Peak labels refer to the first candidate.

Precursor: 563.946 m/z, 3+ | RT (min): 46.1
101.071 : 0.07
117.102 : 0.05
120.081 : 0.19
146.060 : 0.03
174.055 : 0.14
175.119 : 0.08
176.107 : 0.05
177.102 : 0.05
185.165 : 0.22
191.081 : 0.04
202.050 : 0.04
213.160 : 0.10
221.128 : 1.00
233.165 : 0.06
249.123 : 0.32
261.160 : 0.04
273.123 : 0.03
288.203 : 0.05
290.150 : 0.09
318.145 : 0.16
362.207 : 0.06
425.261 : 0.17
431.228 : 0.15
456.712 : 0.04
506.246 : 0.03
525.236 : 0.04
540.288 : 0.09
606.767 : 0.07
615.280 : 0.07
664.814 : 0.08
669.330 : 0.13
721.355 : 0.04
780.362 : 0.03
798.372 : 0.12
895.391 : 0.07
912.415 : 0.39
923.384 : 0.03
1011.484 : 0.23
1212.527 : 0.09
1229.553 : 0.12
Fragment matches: 175.119 -> y1 | 288.203 -> y2 | 425.261 -> y3 | 540.288 -> y4 | 669.330 -> y5 | 798.372 -> y6 | 912.415 -> y7 | 456.712 -> y7(2+) | 1011.484 -> y8 | 506.246 -> y8(2+) | 1229.553 -> y9 | 615.280 -> y9(2+) | 664.814 -> y10(2+) | 721.355 -> y11(2+) | 249.123 -> b2 | 362.207 -> b3 | 780.362 -> y6-18 | 895.391 -> y7-17 | 1212.527 -> y9-17 | 606.767 -> y9-17(2+) | 221.128 -> a2 | 185.165 -> int. LV-28 | 213.160 -> int. LV | 233.165 -> int. FL-28 | 261.160 -> int. FL | 290.150 -> int. VW(+31.99)-28 | 318.145 -> int. VW(+31.99) | 431.228 -> int. LVW(+31.99) | 120.081 -> immonium F
Best match: TFLVW(+31.99)VNEEDHLR
Conf.: probable, 90%
Alternatives: none close
Formula: C76H112N20O24
Calculated mass: 1688.8158 Da
Share of listed intensity explained: 88%
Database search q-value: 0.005
Neutral mass: 1688.816 Da
Order not fixed by the main ion series: T1-F2

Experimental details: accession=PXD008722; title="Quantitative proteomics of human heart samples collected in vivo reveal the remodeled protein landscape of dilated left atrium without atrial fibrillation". The sample comes from Homo sapiens. Tissue homogenized, TCA precipitated, reduced/alkylated, Lys-C/trypsin in-solution digest, C18 SepPak desalting, high-pH reversed-phase prefractionation into 12 fractions; nano-LC C18 1 h gradient, Q Exactive HF, positive ESI, data-dependent Top12 HCD. The sample: material: right atrium biopsy; clinical group: mitral valve regurgitation; fraction: 8. The digestion used trypsin. Acquired with HCD fragmentation.